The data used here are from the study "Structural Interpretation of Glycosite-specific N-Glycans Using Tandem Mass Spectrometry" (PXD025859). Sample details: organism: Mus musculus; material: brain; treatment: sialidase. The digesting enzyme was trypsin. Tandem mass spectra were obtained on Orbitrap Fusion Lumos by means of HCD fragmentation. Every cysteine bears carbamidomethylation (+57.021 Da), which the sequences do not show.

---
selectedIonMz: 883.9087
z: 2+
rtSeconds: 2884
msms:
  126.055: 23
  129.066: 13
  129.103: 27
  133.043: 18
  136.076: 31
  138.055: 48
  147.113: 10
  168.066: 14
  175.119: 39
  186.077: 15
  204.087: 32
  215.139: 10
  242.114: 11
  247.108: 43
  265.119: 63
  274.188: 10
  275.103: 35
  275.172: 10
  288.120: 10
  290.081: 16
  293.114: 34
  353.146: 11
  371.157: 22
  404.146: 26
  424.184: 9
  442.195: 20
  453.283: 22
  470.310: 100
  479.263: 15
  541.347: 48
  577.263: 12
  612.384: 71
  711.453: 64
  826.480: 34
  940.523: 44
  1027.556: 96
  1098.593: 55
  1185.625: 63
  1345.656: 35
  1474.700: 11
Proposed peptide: EYECSASNDVAAPVVR
Assignment confidence: 0.99
Modified residues: only the fixed ones
Molecular formula: C73H115N21O28S
Intensity explained: 72%
Backbone bonds with an ion: 13 of 15
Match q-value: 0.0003
Protein: Neurotrimin (Ntm, Q99PJ0)
Position in protein: 198-213
Taxon: Mus musculus
Precursor neutral mass: 1765.803 Da
Cleavage: one end was not made by the enzyme
Stretches of unproven order: E1-Y2, P13-V14
Peaks accounted for: 470.310 = y4, 1027.556 = y10, 612.384 = y6, 711.453 = y7, 265.119 = a2, 1185.625 = y12, 1098.593 = y11, 541.347 = y5, 940.523 = y9, 175.119 = y1, 275.103 = b2-H2O, 1345.656 = y13, 826.480 = y8, 293.114 = b2, 136.076 = immonium Y, 404.146 = b3-H2O, 453.283 = y4-NH3, 133.043 = immonium C(cam), 290.081 = internal-EC, 1474.700 = y14, 274.188 = y2